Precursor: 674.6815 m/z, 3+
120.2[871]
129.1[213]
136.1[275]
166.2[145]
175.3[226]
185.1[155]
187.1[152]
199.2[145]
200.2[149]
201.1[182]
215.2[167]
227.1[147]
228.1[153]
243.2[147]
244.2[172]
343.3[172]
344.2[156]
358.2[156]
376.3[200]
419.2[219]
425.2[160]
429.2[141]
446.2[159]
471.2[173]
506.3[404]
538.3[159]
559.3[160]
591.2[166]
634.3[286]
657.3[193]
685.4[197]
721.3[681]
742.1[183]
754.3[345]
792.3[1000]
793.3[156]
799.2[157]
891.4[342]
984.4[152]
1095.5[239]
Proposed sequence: AAQSLLDDIGFVASQSPFR
Estimated confidence: confident, 99%
Modified residues: none
Formula: C90H140N24O29
Theoretical neutral mass: 2021.0218 Da
Precursor error: +0.4 ppm
Cleavages seen: 11 of 18
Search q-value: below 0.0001
Order not shown by the fragments: A1-Q3, L6-I9, P17-R19
Matched peaks:
419.2 → y(3)
506.3 → y(4)
634.3 → y(5)
721.3 → y(6)
792.3 → y(7)
891.4 → y(8)
446.2 → y(8)++
1095.5 → y(10)
136.1 → b(3)++
358.2 → b(4)
471.2 → b(5)
984.4 → b(10)
243.2 → a(3)
120.2 → imm F
793.3 → y(7) M+1

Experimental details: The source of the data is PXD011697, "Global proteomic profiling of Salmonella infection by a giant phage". The material is from Salmonella phage SPN3US. Sample conditions: material: cells; medium: M9CA medium with glucose. The proteins were cleaved with trypsin. Tandem mass spectra were obtained on Orbitrap Fusion Lumos. The fragment scans are low resolution (about ±0.5 m/z).